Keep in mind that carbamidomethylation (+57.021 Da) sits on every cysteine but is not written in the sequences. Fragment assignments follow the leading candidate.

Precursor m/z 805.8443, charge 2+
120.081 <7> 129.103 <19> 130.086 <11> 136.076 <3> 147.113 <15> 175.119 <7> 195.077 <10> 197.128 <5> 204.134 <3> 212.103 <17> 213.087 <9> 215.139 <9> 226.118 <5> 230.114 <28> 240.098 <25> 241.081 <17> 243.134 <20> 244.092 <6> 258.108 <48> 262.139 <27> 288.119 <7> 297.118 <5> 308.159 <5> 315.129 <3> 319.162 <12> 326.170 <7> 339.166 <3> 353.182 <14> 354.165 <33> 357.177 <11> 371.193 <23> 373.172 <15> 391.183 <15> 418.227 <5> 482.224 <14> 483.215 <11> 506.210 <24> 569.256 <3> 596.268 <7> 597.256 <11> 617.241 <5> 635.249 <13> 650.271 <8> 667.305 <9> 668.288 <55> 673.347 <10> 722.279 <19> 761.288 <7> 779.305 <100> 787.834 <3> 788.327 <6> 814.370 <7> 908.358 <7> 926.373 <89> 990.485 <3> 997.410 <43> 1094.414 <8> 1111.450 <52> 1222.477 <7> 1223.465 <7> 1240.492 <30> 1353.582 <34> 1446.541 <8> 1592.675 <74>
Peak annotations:
* 147.113 = y1
* 262.139 = y2
* 391.183 = y3
* 506.210 = y4
* 635.249 = y5
* 722.279 = y6
* 779.305 = y7
* 926.373 = y8
* 997.410 = y9
* 1111.450 = y10
* 1240.492 = y11
* 1353.582 = y12
* 258.108 = b2
* 371.193 = b3
* 129.103 = y1-H2O
* 130.086 = y1-NH3
* 373.172 = y3-H2O
* 617.241 = y5-H2O
* 761.288 = y7-H2O
* 908.358 = y8-H2O
* 1222.477 = y11-H2O
* 1223.465 = y11-NH3
* 240.098 = b2-H2O
* 241.081 = b2-NH3
* 353.182 = b3-H2O
* 354.165 = b3-NH3
* 482.224 = b4-H2O
* 596.268 = b5-H2O
* 597.256 = b5-NH3
* 667.305 = b6-H2O
* 668.288 = b6-NH3
* 814.370 = b7-H2O
* 230.114 = a2
* 215.139 = int. EL-CO
* 243.134 = int. EL
* 244.092 = int. EN
* 297.118 = int. ENA-H2O
* 315.129 = int. ENA
* 339.166 = int. LEN-H2O
* 357.177 = int. LEN
* 120.081 = immonium F
Top hit: QELENAFGSEDEDK
Probability correct: 0.99
Other possibilities: nothing close
Modifications: none; Precursor mass error: -0.2 ppm; Intensity explained: 80%; Cleavages seen: 12 of 13; Source protein: Ribosome maturation protein SDO1/SBDS N-terminal domain-containing protein (BJF96_g7430, A0A2J8BWQ4); Species: Verticillium dahliae; Measured neutral mass: 1609.674 Da; Order taken from the database: Q1-E2

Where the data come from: Species of origin: Verticillium dahliae JR2. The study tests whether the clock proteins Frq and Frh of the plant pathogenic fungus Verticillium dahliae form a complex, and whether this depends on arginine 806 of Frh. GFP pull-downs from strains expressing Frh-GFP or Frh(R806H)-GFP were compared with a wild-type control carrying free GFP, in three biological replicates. Experimental condition: strain: JR2; material: mycelium; medium: simulated xylem medium; time: 2 days; extract: GFP pull-down eluate. Proteins were proteolysed with trypsin. Analysis was carried out on Q Exactive HF. Peaks come from MaxQuant's processed lists, in which most multiply charged fragments are given as 1+.